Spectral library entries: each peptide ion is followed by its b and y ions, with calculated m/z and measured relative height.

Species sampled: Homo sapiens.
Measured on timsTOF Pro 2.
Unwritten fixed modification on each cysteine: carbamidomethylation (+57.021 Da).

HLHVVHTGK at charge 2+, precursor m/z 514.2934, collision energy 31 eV
251.150 | 886 b2; 442.241 | 374 y4; 487.278 | 553 b4; 541.309 | 659 y5; 586.346 | 1000 b5
640.378 | 228 y6; 723.405 | 350 b6; 777.437 | 374 y7; 824.453 | 374 b7; 890.521 | 163 y8

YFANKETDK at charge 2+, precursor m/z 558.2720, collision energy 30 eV
311.139 | 576 b2; 363.187 | 276 y3; 382.176 | 175 b3; 492.230 | 158 y4; 620.325 | 134 y5
734.368 | 326 y6; 753.357 | 89 b6; 805.405 | 1000 y7; 854.404 | 137 b7; 952.473 | 273 y8
969.431 | 149 b8

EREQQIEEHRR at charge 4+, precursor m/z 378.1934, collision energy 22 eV
299.164 | 646 y4++; 336.159 | 489 b5++; 363.686 | 709 y5++; 420.228 | 1000 y6++; 543.252 | 270 b4
590.273 | 347 b9++; 597.322 | 248 y4; 612.808 | 319 y9++; 671.311 | 369 b5; 726.364 | 156 y5

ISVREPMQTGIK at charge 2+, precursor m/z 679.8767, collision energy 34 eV
317.218 | 287 y3; 418.266 | 1000 y4; 546.325 | 356 y5; 585.336 | 388 b5; 677.365 | 340 y6
682.388 | 362 b6; 774.418 | 170 y7; 813.429 | 489 b7; 903.460 | 287 y8; 941.487 | 330 b8
1042.535 | 112 b9; 1099.556 | 218 b10; 1158.630 | 255 y10; 1212.641 | 223 b11

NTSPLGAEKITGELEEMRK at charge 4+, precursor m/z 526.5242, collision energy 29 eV
434.254 | 816 y3; 513.267 | 276 b5; 563.297 | 609 y4; 641.325 | 908 b7; 692.340 | 667 y5
795.911 | 1000 y14++; 805.424 | 954 y6; 852.453 | 874 y15++; 991.488 | 218 y8; 1092.535 | 655 y9
1205.620 | 437 y10

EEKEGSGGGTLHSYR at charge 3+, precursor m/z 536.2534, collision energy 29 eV
281.640 | 224 y4++; 338.182 | 203 y2; 417.217 | 211 y7++; 425.214 | 673 y3; 445.728 | 347 y8++
474.238 | 462 y9++; 516.230 | 367 b4; 517.754 | 201 y10++; 546.265 | 945 y11++; 562.273 | 1000 y4
573.251 | 271 b5; 610.786 | 827 y12++; 660.284 | 256 b6; 674.834 | 244 y13++; 675.357 | 201 y5
776.405 | 198 y6; 833.426 | 231 y7; 890.448 | 296 y8; 932.396 | 226 b10; 947.469 | 319 y9
1034.501 | 188 y10; 1091.523 | 65 y11; 1220.565 | 68 y12

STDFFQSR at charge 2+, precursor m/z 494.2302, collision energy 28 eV
262.151 | 152 y2; 304.114 | 62 b3; 390.210 | 158 y3; 451.182 | 26 b4; 537.278 | 171 y4
598.251 | 45 b5; 684.346 | 302 y5; 799.373 | 1000 y6; 900.421 | 73 y7

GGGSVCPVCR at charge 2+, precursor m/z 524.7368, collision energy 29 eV
259.104 | 116 b4; 335.150 | 119 y2; 358.172 | 47 b5; 434.218 | 132 y3; 518.203 | 119 b6
531.271 | 1000 y4; 691.301 | 992 y5; 790.370 | 355 y6; 877.402 | 109 y7; 934.423 | 83 y8

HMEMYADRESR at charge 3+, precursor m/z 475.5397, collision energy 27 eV
262.151 | 417 y2; 269.107 | 209 b2; 274.151 | 358 y4++; 367.183 | 503 y6++; 398.149 | 334 b3
448.715 | 83 y7++; 514.235 | 225 y8++; 529.190 | 242 b4; 547.295 | 162 y4; 578.756 | 344 y9++
625.750 | 292 b10++; 644.276 | 1000 y10++; 662.322 | 86 y5; 692.253 | 169 b5; 733.359 | 176 y6
878.317 | 176 b7; 896.422 | 189 y7; 1027.463 | 103 y8

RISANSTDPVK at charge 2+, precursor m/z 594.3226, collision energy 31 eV
343.234 | 465 y3; 542.305 | 232 b5; 629.337 | 216 b6; 730.384 | 394 b7; 760.384 | 166 y7
845.411 | 1000 b8; 918.453 | 37 y9; 1041.532 | 344 b10

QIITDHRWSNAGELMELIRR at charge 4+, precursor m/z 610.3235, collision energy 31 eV
279.198 | 1000 y4++; 465.781 | 741 y7++; 558.813 | 511 y9++; 594.332 | 374 y10++; 651.353 | 547 y11++
694.869 | 705 y12++; 787.909 | 511 y13++; 817.471 | 309 y6; 930.555 | 640 y7

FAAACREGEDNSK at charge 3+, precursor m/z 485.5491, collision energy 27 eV
234.145 | 265 y2; 463.215 | 301 y4; 547.730 | 249 y9++; 583.249 | 411 y10++; 618.767 | 1000 y11++
654.286 | 401 y12++; 654.767 | 100 b12++; 778.321 | 162 y7; 1094.453 | 58 y9; 1107.452 | 71 b10

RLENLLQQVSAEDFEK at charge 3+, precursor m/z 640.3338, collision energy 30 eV
270.192 | 49 b2; 276.155 | 32 y2; 313.685 | 43 b5++; 370.227 | 88 b6++; 399.235 | 152 b3
413.185 | 62 y7++; 423.224 | 148 y3; 434.256 | 148 b7++; 462.719 | 71 y8++; 498.285 | 232 b8++
513.278 | 551 b4; 538.251 | 155 y4; 547.819 | 80 b9++; 590.778 | 58 y10++; 591.336 | 36 b10++
626.362 | 1000 b5; 626.854 | 45 b11++; 667.293 | 218 y5; 738.330 | 427 y6; 739.446 | 748 b6
825.362 | 918 y7; 825.404 | 32 y14++; 867.505 | 414 b7; 924.431 | 356 y8; 995.563 | 210 b8
1052.490 | 223 y9; 1094.632 | 6 b9; 1180.548 | 50 y10; 1181.664 | 6 b10; 1252.701 | 6 b11
1293.632 | 25 y11